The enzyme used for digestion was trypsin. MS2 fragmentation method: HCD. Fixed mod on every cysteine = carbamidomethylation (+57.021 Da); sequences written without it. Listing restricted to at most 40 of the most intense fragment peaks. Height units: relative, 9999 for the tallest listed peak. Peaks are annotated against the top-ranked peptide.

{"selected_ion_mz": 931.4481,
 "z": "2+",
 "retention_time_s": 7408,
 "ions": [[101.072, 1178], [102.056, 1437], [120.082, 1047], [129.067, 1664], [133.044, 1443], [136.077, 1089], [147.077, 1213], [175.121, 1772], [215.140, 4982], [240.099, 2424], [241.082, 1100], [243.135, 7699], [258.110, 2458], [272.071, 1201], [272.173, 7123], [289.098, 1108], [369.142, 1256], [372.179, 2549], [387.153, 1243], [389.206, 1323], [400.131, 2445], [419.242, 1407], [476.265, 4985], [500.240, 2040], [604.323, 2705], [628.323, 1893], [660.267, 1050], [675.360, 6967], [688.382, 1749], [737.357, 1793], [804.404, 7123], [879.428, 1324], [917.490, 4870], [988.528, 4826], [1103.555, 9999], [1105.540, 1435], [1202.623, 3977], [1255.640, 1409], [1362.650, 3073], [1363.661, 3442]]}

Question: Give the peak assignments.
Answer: 175.121 y1 +R; 272.173 y2 +P; 419.242 y3 +F; 476.265 y4 +G; 604.323 y5 +Q; 675.360 y6 +A; 804.404 y7 +Q[Deamidated]; 917.490 y8 +L; 988.528 y9 +A; 1103.555 y10 +D; 1202.623 y11 +V; 1362.650 y12 +C; 243.135 b2 +LE; 372.179 b3 +E; 500.240 b4 +Q; 660.267 b5 +C; 215.140 a2; 240.099 int(EQ-H2O); 258.110 int(EQ); 289.098 int(QC); 369.142 int(EEQ-H2O); 387.153 int(EEQ); 101.072 Imm-Q; 102.056 Imm-E; 120.082 Imm-F; 133.044 Imm-C(cam); 1363.661 y12 isotope

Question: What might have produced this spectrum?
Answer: LEEQCVDALQ[Deamidated]AQGFPR, 99%

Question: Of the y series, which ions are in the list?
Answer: y1, y2, y3, y4, y5, y6, y7, y8, y9, y10, y11 and y12.

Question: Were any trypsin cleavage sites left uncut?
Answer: Zero.